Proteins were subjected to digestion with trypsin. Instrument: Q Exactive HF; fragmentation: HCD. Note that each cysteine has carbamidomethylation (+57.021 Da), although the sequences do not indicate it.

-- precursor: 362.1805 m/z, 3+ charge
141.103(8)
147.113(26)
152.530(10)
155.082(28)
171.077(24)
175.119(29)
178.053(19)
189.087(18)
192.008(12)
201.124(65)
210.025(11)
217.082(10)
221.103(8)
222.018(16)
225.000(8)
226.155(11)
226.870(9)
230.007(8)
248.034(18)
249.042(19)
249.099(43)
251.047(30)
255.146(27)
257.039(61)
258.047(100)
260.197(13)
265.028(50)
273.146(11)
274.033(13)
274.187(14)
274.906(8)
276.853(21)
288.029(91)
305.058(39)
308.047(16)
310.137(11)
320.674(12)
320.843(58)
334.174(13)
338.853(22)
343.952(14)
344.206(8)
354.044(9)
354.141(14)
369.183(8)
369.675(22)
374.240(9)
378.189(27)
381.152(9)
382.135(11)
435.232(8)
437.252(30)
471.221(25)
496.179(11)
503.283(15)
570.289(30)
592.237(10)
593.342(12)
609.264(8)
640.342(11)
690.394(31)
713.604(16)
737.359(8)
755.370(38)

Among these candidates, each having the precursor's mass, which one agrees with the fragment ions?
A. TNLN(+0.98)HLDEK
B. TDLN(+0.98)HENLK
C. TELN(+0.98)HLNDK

Final answer: B, TDLN(+0.98)HENLK. Matched fragment ions of the b and y series: 1 for A, 9 for B and 1 for C.

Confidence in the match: 0.99
Marked peaks:
- 147.113: y1+ +K
- 260.197: y2+ +L
- 374.240: y3+ +N
- 503.283: y4+ +E
- 640.342: y5+ +H
- 320.674: y5++
- 755.370: y6+ +N(+0.98)
- 378.189: y6++
- 217.082: b2+ +TD
- 737.359: y6-H2O+
- 369.183: y6-H2O++
- 369.675: y6-NH3++
- 189.087: a2+